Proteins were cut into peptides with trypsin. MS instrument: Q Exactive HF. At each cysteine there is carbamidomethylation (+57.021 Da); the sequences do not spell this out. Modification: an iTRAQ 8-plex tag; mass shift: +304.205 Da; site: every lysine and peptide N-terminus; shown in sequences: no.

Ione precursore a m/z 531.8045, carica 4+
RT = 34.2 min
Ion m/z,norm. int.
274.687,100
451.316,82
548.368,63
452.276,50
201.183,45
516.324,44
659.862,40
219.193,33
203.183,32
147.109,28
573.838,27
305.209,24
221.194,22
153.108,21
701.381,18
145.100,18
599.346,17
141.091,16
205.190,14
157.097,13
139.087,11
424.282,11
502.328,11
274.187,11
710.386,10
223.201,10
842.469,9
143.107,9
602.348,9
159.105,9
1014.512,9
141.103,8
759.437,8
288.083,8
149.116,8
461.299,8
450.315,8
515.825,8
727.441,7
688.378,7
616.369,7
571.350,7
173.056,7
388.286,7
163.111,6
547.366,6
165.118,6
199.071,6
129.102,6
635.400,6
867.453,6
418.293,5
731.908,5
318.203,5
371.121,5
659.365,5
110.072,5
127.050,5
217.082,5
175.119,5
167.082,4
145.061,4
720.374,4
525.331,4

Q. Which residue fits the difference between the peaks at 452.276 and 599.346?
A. The step is 147.070; phenylalanine (F) has residue mass 147.068 and matches it.

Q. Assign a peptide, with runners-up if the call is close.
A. FFKNGDTASPK (0.90)

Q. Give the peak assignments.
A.
internal-GD-CO: 145.061
internal-GD: 173.056
internal-DT-H2O: 199.071
internal-DT: 217.082
y2 2+: 274.687
cleaved tag: 305.209
y3 2+: 318.203
a1: 424.282
y1: 451.316
b1: 452.276
b3 2+: 516.324
y2: 548.368
a2: 571.350
b2: 599.346
y3: 635.400
b6 2+: 659.365
b7-NH3 2+: 701.381

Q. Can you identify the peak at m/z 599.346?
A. The peak at m/z 599.346 comes from b2, that is, the first 2 residues (FF), charge 1+.

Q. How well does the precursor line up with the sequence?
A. The theoretical m/z is 531.8109, which gives an error of -12.0 ppm.